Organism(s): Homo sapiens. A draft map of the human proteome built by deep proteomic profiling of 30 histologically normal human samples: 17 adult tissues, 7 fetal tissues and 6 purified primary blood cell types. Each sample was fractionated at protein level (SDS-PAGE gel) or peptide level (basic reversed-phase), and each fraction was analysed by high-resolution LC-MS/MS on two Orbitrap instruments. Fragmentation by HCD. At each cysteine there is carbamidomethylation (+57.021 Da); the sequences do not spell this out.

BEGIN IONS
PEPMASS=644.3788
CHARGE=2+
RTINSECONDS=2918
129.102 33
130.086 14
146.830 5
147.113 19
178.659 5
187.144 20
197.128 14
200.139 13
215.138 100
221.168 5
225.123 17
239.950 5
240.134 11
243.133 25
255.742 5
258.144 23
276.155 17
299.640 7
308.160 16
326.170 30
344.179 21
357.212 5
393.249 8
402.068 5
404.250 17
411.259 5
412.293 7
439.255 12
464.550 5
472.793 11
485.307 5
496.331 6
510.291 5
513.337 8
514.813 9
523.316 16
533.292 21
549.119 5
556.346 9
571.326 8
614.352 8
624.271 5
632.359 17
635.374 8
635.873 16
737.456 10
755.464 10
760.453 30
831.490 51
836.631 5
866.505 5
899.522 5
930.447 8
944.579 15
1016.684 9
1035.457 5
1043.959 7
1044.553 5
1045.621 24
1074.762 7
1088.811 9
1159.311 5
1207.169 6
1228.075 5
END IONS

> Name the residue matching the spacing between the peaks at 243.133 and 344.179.
The step is 101.046; threonine (T) has residue mass 101.048 and matches it.

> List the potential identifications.
ELTLAKVEKEK
Estimated confidence: almost certain

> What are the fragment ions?
129.10 (y1-18); 130.09 (y1-17); 147.11 (y1); 200.14 (internal AK); 215.14 (a2); 225.12 (b2-18); 243.13 (b2); 258.14 (y2-18); 276.16 (y2); 326.17 (b3-18); 344.18 (b3); 357.21 (internal KVE); 404.25 (y3); 412.29 (internal LAKV); 439.26 (b4-18); 472.79 (y8^2); 485.31 (internal KVEK); 510.29 (b5-18); 523.32 (y9^2); 533.29 (y4); 571.33 (b10^2); 614.35 (y5-18); 632.36 (y5); 635.37 (prec-18^2); 737.46 (b7-18); 755.46 (b7); 760.45 (y6); 831.49 (y7); 866.51 (b8-18); 944.58 (y8); 1045.62 (y9)

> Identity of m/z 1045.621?
mz=1045.621; ion=y9; description=the last 9 residues (TLAKVEKEK), charge 1+

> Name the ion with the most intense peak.
mz=215.138; ion=a2; description=the first 2 residues (EL), charge 1+, minus CO

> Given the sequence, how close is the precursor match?
Calculation gives m/z 644.3796, hence an error of -1.2 ppm.

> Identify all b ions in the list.
b2, b3, b7 and b10.